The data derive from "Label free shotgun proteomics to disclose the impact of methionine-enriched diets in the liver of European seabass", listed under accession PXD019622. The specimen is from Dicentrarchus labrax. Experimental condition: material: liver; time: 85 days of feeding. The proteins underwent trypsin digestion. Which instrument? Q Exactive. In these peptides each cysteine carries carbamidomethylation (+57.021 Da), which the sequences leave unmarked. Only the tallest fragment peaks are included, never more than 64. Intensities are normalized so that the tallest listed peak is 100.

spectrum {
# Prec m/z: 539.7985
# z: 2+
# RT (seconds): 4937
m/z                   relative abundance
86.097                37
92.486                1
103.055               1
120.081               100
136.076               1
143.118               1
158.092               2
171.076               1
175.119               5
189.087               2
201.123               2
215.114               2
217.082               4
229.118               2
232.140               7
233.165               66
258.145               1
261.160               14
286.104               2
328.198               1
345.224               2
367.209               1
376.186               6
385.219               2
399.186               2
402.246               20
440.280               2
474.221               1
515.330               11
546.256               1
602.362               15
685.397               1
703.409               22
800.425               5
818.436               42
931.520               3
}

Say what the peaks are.
ion	m/z
y1 +R	175.119
y2 +G	232.140
y3 +I	345.224
y4 +G	402.246
y5 +I	515.330
y6 +S	602.362
y7 +T	703.409
y8 +D	818.436
y9 +L	931.520
b2 +FL	261.160
b3 +D	376.186
y1-NH3	158.092
y2-NH3	215.114
y3-NH3	328.198
y4-NH3	385.219
y7-H2O	685.397
y8-H2O	800.425
b5-H2O	546.256
a2	233.165
internal TS-H2O	171.076
internal TS	189.087
internal SI	201.123
internal DT	217.082
internal LD	229.118
internal SIG	258.145
imm. L/I	86.097
imm. F	120.081

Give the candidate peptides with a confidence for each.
{"FLDTSIGIGR": 0.99}

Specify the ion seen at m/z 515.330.
The peak at m/z 515.330 is the ion y5, which here means the last 5 residues (IGIGR), charge 1+.

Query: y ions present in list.
y1, y2, y3, y4, y5, y6, y7, y8 and y9.

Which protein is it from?
Amine oxidase (aoc2, A0A8C4DNA7), residues 371 to 380.